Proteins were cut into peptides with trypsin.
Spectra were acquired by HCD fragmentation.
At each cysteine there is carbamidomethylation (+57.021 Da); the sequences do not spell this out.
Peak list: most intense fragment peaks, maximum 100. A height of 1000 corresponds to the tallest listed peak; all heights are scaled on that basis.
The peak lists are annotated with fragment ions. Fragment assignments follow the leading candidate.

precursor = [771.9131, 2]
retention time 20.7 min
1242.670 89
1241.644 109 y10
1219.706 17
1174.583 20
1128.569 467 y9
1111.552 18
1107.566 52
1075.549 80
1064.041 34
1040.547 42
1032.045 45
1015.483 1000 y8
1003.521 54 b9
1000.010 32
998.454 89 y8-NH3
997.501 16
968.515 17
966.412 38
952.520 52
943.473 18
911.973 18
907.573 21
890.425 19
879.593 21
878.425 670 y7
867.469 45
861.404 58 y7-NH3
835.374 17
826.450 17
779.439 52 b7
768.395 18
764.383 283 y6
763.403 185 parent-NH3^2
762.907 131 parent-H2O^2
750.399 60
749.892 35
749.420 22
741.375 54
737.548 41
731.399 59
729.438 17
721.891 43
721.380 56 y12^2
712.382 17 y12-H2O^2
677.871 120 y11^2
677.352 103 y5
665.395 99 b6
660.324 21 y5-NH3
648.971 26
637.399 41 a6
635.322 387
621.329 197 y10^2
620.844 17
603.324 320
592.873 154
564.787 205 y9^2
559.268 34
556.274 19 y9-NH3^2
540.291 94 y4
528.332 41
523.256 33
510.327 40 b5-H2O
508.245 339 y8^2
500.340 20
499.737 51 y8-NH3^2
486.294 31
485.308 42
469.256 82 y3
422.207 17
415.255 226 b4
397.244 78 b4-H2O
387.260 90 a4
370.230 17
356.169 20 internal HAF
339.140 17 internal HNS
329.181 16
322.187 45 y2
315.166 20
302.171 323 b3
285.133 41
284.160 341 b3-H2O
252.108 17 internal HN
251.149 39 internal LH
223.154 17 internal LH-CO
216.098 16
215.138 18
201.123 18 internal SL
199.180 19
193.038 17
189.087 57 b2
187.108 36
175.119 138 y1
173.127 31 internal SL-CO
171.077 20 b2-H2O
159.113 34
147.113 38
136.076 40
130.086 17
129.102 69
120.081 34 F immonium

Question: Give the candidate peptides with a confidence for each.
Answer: TSLLLHNSHAFFR
Certainty: 0.99